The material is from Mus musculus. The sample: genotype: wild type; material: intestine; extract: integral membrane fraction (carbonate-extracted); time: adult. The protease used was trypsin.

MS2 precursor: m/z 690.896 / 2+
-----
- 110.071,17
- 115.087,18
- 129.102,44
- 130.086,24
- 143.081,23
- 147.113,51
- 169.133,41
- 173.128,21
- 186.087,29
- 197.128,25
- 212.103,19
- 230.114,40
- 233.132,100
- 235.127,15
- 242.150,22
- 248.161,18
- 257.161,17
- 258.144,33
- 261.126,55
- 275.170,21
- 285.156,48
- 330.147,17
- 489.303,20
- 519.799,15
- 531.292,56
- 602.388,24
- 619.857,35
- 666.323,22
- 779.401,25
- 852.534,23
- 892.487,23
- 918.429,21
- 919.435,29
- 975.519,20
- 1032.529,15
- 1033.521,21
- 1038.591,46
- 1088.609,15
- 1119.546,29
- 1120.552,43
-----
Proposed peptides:
  AASLGEHILTLQK (99%)
Elemental formula: C61H105N17O19
Theoretical neutral mass: 1379.7773 Da
Share of listed intensity explained: 51%
Cleavages seen: 9 of 12
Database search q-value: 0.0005
From protein: Aminopeptidase NAALADL1 (Naaladl1, Q7M758)
Protein positions: 637-649
Protein's organism: Mus musculus
Peptide ends: one end was not made by the enzyme
Residues whose order the peaks leave open: G5-E6, T10-L11
What each peak is: immonium H at 110.071; a2 at 115.087; y1-H2O at 129.102; y1-NH3 at 130.086; b2 at 143.081; y1 at 147.113; b3-H2O at 212.103; b3 at 230.114; LQ internal at 242.150; y2-H2O at 257.161; y2-NH3 at 258.144; y2 at 275.170; y4 at 489.303; y9(2+) at 519.799; y5 at 602.388; y11(2+) at 619.857; b7 at 666.323; b8 at 779.401; y7 at 852.534; b9 at 892.487; b10-H2O at 975.519; y9 at 1038.591; b11-H2O at 1088.609